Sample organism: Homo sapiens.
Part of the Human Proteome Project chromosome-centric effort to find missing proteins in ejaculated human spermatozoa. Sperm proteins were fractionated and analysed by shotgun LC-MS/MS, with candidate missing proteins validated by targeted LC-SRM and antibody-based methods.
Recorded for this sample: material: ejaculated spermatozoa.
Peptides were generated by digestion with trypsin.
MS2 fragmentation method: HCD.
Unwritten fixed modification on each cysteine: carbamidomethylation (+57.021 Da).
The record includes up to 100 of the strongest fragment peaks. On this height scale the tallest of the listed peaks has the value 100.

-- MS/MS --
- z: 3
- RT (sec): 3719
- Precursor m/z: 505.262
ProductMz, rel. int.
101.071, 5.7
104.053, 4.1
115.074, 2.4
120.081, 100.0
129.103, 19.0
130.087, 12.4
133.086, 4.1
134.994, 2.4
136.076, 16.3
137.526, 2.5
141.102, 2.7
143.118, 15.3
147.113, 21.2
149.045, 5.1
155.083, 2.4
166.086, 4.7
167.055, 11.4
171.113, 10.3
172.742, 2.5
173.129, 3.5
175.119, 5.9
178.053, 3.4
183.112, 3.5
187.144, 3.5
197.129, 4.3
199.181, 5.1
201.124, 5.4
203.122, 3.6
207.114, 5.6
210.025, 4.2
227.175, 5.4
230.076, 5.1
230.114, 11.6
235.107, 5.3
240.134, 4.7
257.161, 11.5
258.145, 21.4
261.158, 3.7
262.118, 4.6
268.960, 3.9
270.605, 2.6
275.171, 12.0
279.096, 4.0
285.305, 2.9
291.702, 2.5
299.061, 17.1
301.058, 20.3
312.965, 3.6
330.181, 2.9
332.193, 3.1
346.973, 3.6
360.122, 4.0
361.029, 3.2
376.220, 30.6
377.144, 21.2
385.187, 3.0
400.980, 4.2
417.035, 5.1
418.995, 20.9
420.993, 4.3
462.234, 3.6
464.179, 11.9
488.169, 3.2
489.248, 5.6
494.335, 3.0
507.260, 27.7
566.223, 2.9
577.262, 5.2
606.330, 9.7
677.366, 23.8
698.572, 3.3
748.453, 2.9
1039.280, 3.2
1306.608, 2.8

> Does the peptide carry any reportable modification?
None.

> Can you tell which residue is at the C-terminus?
Lysine, K.

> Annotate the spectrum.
[(147.113, "y1 +K"), (275.171, "y2 +Q"), (376.220, "y3 +T"), (507.260, "y4 +M"), (606.330, "y5 +V"), (677.366, "y6 +A"), (201.124, "b2 +IS"), (462.234, "b4 +FN"), (577.262, "b5 +D"), (129.103, "y1-H2O"), (130.087, "y1-NH3"), (257.161, "y2-H2O"), (258.145, "y2-NH3"), (489.248, "y4-H2O"), (183.112, "b2-H2O"), (330.181, "b3-H2O"), (173.129, "a2"), (143.118, "internal-AV-CO"), (171.113, "internal-AV"), (207.114, "internal-SF-CO"), (230.076, "internal-ND"), (230.114, "internal-TQ"), (235.107, "internal-SF"), (261.158, "internal-FL"), (262.118, "internal-FN"), (377.144, "internal-FND"), (464.179, "internal-SFND"), (101.071, "immonium Q"), (104.053, "immonium M"), (120.081, "immonium F")]

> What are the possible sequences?
ISFNDFLAVMTQK
Estimated confidence: almost certain, 99%
Other candidates: -

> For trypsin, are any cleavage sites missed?
No missed sites.

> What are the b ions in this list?
b2, b4 and b5.

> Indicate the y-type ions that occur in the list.
y1, y2, y3, y4, y5 and y6.